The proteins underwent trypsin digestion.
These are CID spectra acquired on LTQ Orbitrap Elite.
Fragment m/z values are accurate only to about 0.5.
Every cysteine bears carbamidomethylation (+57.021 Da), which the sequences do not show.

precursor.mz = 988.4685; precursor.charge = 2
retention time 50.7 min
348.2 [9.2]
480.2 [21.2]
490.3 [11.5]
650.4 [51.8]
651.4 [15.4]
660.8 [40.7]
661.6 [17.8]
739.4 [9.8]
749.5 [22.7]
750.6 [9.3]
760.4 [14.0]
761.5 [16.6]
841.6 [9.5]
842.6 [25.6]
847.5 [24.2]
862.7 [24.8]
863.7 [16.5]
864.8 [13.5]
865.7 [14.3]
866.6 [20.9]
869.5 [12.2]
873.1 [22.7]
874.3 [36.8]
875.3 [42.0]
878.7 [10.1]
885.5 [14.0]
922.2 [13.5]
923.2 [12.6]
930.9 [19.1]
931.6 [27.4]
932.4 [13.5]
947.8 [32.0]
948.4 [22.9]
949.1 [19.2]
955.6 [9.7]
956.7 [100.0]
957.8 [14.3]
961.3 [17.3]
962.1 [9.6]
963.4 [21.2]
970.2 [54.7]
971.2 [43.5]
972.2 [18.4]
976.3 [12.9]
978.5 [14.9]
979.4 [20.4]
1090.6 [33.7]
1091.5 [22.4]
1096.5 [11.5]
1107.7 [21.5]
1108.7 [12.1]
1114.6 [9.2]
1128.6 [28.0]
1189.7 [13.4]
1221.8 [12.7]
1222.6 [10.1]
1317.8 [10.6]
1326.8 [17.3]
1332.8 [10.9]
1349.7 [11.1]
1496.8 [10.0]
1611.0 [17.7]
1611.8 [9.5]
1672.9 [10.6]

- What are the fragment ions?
  490.3 y4+
650.4 y5+ +C
749.5 y6+ +V
862.7 y7+ +L
963.4 y8+ +T
1107.7 y10+ +GS
1221.8 y11+ +N
1349.7 y12+ +Q
1496.8 y13+ +M(ox)
1611.0 y14+ +N
874.3 y15++ +H
480.2 b4+
869.5 b7+ +M(ox)QN
1114.6 b10+ +GST
1326.8 b12+ +LV
1090.6 y10-NH3+
1332.8 y12-NH3+
348.2 b3-H2O+
1096.5 b10-H2O+
979.4 p-H2O++
651.4 y5+ isotope
750.6 y6+ isotope
863.7 y7+ isotope
1091.5 y10-NH3+ isotope
1108.7 y10+ isotope
1222.6 y11+ isotope

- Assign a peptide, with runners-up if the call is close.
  {"DLHNM(ox)QNGSTLVCTLTR": 0.99}

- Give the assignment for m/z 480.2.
  At m/z 480.2 the ion is b4+, which denotes the first 4 residues (DLHN), charge 1+.